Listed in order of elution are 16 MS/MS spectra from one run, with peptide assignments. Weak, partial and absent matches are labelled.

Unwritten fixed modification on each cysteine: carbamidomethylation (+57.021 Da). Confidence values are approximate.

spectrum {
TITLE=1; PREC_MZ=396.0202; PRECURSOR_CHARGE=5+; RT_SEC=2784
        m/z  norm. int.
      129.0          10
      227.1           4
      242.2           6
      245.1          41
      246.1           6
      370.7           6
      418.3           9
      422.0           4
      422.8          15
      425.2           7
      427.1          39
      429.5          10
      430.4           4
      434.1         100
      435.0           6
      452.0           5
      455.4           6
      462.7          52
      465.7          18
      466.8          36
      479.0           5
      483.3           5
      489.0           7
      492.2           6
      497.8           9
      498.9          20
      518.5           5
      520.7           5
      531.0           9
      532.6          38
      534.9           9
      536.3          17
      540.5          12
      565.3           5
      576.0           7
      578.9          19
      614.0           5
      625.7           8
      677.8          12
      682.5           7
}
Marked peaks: 245.1 y2, 465.7 y11+++, 498.9 y12+++, 536.3 y13+++, 242.2 b2, 483.3 b4, 532.6 b13+++, 227.1 y2-H2O, 427.1 b7++ or y10+++
Match: LKKLVDRSYSTFRHPE (95%)
Precursor error: +0.3 ppm
Intensity explained: 32%
Cleavages seen: 6 of 15
Organism: Schizosaccharomyces pombe

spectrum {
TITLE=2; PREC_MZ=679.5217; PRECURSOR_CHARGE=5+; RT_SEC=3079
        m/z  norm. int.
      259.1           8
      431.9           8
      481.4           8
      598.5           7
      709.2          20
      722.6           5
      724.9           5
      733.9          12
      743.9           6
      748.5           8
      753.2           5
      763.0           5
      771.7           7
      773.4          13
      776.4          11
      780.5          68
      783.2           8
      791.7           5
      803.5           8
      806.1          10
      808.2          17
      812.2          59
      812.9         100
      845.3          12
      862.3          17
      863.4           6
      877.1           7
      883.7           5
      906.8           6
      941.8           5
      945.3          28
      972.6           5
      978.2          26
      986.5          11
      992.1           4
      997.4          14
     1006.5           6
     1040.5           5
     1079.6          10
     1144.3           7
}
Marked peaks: 1079.6 y19++, 862.3 b8, 431.9 b8++, 481.4 b9++, 978.2 b27+++, 259.1 y2-H2O, 845.3 b8-NH3 or b16++, 863.4 b8 isotope
Match: TEKTADTDVSSTEPVKRQKTADVNDDVGEEE (60%)

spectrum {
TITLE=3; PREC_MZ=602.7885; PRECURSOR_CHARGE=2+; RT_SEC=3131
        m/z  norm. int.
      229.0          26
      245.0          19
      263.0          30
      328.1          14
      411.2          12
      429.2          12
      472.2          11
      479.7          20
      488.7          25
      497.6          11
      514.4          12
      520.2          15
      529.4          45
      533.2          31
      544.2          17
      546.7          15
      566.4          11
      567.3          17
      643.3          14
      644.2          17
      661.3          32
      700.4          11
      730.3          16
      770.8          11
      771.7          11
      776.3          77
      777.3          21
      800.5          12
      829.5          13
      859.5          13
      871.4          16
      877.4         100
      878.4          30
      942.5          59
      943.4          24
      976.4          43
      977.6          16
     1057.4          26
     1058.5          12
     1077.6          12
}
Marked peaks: none
Match: not identified

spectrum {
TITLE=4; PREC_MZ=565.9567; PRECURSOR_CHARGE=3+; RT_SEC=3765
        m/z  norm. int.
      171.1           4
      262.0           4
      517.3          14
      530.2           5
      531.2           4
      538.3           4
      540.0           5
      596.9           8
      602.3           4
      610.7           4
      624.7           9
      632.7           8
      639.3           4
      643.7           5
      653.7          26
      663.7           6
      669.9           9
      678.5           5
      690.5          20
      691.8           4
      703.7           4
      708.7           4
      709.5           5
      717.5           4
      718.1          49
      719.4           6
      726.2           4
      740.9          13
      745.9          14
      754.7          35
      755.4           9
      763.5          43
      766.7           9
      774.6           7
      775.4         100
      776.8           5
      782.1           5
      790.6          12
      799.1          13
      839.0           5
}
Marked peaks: 262.0 y2, 763.5 y13++, 799.1 y14++, 171.1 b2, 726.2 b7, 596.9 b11++, 653.7 b12++, 718.1 b13++, 517.3 b14+++
Match: VAAEKLNSEHLLENE (99%)
Precursor error: +0.4 ppm
Intensity explained: 33%
Cleavages seen: 7 of 14
Organism: Schizosaccharomyces pombe

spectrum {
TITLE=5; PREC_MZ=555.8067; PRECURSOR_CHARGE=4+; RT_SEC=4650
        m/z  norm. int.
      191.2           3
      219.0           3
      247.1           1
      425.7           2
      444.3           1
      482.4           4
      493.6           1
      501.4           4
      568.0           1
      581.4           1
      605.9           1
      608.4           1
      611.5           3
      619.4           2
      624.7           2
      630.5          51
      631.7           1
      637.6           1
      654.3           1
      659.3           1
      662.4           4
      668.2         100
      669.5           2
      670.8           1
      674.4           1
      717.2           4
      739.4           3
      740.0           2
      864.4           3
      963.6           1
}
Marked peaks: 425.7 y12+++, 611.5 y17+++, 630.5 y18+++, 668.2 y19+++, 219.0 b2, 191.2 a2
Match: AFIGMLQGKNSGKTIVKIADE (90%)
Precursor error: -0.3 ppm
Intensity explained: 78%
Cleavages seen: 4 of 20
Organism: Schizosaccharomyces pombe

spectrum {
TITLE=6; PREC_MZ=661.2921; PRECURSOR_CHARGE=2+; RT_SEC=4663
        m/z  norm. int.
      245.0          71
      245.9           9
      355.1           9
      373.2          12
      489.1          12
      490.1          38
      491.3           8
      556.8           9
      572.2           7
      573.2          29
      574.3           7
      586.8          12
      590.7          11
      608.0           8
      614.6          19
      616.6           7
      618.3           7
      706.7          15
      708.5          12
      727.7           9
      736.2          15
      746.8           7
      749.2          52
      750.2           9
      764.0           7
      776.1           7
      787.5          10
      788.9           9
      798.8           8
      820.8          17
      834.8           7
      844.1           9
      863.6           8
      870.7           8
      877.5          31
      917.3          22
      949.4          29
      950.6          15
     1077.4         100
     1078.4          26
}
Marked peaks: 245.0 y2, 373.2 y3, 573.2 y5, 736.2 y6, 749.2 b6, 949.4 b8, 1077.4 b9, 355.1 y3-H2O, 574.3 y5 isotope, 750.2 b6 isotope, 1078.4 b9 isotope
Match: LIEDDYAEQPE (95%)
Precursor error: -1.9 ppm
Intensity explained: 51%
Cleavages seen: 4 of 10
Organism: Schizosaccharomyces pombe

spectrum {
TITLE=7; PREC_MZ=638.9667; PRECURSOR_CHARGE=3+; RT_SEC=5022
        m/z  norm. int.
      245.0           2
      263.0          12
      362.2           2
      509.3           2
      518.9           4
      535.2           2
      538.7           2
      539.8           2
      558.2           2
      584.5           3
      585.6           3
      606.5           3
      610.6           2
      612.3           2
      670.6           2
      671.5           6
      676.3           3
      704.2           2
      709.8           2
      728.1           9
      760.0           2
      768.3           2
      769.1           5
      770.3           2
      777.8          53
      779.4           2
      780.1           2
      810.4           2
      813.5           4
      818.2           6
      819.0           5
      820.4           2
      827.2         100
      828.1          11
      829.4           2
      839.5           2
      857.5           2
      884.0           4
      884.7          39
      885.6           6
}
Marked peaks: 263.0 y2, 362.2 y3, 676.3 y6, 839.5 y7, 538.7 b9++, 777.8 b13++, 827.2 b14++, 884.7 b15++, 245.0 y2-H2O, 728.1 b12++ or y12-H2O++
Match: THFGDLKNYYTNVVDE (98%)
Precursor error: -0.7 ppm
Intensity explained: 70%
Cleavages seen: 5 of 15
Organism: Schizosaccharomyces pombe

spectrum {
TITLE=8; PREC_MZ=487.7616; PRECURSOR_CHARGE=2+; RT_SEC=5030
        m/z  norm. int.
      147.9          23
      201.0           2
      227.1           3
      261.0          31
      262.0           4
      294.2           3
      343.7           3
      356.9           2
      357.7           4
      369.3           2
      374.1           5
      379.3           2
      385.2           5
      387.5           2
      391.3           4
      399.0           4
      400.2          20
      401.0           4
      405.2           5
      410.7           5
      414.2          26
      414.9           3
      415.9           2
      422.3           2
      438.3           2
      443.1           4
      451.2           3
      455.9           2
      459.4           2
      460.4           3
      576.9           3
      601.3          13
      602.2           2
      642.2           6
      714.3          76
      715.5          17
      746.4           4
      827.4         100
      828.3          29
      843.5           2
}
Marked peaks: 147.9 y1, 261.0 y2, 374.1 y3, 746.4 y6, 385.2 b3, 601.3 b5, 714.3 b6, 827.4 b7, 414.2 b7++, 201.0 a2, 602.2 b5 isotope, 715.5 b6 isotope, 828.3 b7 isotope
Match: DLRSEILE (95%)
Precursor error: +0.6 ppm
Intensity explained: 77%
Cleavages seen: 5 of 7
Organism: Schizosaccharomyces pombe

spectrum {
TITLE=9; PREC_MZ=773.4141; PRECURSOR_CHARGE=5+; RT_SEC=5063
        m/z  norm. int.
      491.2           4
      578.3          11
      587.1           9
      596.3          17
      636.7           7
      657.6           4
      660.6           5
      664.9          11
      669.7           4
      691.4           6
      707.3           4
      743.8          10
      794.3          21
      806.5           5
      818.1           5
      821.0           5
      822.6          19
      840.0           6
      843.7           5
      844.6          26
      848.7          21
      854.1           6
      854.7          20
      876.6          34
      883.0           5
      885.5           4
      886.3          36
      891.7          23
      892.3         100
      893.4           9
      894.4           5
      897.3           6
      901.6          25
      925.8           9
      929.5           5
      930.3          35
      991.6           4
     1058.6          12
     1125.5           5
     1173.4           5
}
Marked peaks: 491.2 y4, 578.3 y5, 691.4 y6, 806.5 y7, 596.3 y11++, 1058.6 b30+++
Match: KAVYLNPLARASKSKAGTWTFPATLPAESDISKTNE (90%)
Precursor error: +2.0 ppm
Intensity explained: 10%
Cleavages seen: 5 of 35
Organism: Schizosaccharomyces pombe

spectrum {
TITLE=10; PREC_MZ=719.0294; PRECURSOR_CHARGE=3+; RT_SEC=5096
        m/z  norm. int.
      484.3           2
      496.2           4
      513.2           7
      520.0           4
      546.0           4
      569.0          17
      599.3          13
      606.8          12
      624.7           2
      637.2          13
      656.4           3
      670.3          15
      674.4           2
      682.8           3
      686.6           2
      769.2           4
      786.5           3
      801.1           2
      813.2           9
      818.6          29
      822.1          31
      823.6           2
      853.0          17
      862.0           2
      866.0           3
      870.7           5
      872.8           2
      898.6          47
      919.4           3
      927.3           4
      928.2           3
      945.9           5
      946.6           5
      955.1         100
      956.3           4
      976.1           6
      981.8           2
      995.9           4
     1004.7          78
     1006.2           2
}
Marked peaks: 786.5 y14++, 606.8 b11++, 818.6 b15++, 599.3 b16+++, 955.1 b17++, 637.2 b17+++, 1004.7 b18++, 670.3 b18+++, 898.6 b16++ or b8
Match: TYYVGDKAKANPDLVCLVE (90%)
Precursor error: -0.2 ppm
Intensity explained: 65%
Cleavages seen: 6 of 18
Organism: Schizosaccharomyces pombe

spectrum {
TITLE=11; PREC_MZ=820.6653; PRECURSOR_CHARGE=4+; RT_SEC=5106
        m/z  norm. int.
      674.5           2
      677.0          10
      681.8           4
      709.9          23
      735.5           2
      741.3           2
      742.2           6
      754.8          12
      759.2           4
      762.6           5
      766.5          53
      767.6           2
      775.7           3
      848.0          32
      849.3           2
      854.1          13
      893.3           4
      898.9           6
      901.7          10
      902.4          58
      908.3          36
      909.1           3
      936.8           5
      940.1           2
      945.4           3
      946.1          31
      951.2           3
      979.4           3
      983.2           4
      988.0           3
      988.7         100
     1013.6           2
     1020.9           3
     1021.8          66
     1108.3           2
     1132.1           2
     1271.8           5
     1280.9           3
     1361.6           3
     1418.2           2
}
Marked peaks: none
Match: none found

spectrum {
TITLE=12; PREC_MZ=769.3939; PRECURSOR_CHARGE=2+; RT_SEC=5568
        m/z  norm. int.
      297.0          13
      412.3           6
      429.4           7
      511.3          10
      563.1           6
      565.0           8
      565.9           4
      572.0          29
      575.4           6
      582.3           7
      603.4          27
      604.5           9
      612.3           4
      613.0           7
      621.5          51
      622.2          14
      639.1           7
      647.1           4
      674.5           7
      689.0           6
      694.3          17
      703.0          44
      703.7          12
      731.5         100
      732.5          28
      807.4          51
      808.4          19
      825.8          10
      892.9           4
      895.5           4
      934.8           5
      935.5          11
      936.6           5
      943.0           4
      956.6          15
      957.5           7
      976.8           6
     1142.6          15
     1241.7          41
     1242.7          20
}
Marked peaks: none
Match: unknown

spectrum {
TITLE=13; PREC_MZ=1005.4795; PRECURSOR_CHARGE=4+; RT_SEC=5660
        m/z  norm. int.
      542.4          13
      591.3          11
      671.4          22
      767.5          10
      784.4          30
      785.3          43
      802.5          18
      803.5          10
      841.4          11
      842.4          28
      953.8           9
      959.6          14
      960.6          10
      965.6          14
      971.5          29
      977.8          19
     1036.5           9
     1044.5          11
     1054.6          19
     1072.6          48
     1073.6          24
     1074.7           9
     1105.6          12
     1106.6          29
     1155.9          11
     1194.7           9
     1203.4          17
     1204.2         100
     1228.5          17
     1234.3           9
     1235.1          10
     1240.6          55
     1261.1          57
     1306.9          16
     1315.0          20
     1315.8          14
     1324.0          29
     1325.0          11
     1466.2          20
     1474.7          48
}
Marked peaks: 1306.9 y12, 1474.7 y28++, 959.6 b10, 1072.6 b11, 1194.7 y23-H2O++, 1054.6 b11-H2O, 960.6 b10 isotope, 1073.6 b11 isotope
Match: LPSATSFPSALPNSENPVIQNISSSSSEPHHTSQSTPGE (60%)

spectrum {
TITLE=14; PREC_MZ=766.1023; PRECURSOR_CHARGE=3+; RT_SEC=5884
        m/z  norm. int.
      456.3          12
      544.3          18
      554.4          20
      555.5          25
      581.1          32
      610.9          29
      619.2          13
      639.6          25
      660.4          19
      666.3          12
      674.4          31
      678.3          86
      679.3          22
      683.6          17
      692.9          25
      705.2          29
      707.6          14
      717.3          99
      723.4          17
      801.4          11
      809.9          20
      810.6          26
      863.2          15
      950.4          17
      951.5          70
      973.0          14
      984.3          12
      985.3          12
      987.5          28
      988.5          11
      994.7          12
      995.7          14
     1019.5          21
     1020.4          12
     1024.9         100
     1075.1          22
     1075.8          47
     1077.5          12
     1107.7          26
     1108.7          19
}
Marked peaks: none
Match: no peptide assigned

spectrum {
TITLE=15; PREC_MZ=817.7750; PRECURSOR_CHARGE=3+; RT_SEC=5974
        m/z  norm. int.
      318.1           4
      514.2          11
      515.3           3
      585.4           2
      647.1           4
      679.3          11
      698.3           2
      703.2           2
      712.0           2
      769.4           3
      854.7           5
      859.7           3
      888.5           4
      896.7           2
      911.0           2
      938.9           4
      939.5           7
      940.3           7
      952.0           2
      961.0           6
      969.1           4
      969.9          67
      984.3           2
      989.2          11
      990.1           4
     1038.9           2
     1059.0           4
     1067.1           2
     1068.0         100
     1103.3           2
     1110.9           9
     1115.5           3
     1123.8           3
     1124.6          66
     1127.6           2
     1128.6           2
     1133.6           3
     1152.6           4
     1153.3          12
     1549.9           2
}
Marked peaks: 318.1 y3, 514.2 y5, 585.4 b6, 698.3 b7, 939.5 b9, 859.7 b16++, 969.9 b18++, 679.3 b19+++, 1068.0 b20++, 1152.6 b22++, 1067.1 y20-H2O++, 515.3 y5 isotope
Match: VSNNAVIIKKYLDSTAGYPVIGE (98%)
Precursor error: -1.0 ppm
Intensity explained: 55%
Cleavages seen: 8 of 22
Organism: Schizosaccharomyces pombe

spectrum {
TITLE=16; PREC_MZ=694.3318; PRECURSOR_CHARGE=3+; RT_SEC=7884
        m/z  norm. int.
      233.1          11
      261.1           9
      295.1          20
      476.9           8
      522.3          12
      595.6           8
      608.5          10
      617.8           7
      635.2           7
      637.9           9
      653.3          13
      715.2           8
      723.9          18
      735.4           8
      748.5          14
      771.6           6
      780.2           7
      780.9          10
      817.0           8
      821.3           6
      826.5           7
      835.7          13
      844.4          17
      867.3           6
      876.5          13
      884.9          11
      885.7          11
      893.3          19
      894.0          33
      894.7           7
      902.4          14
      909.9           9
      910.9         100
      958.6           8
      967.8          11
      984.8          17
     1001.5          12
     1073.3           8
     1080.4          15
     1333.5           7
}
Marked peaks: 295.1 y2, 826.5 y7, 715.2 y12++, 984.8 y17++, 653.3 b6, 844.4 b15++, 894.0 b16++, 967.8 b17++, 635.2 b6-H2O, 884.9 b16-H2O++, 958.6 b17-H2O++
Match: LQDAKPEEKSENGNFVFE (85%)
Precursor error: -0.6 ppm
Intensity explained: 28%
Cleavages seen: 6 of 17
Organism: Schizosaccharomyces pombe

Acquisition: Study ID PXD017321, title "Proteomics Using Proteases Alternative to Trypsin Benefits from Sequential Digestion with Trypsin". The biological source of the sample is Schizosaccharomyces pombe OY26. Sample conditions: strain: oy26; material: whole cell lysate; extract: in-gel digest with GluC. enzyme=Glu-C. The mass spectrometer used was LTQ Orbitrap Elite, with CID as the fragmentation method. The fragment scans are low resolution (about ±0.5 m/z).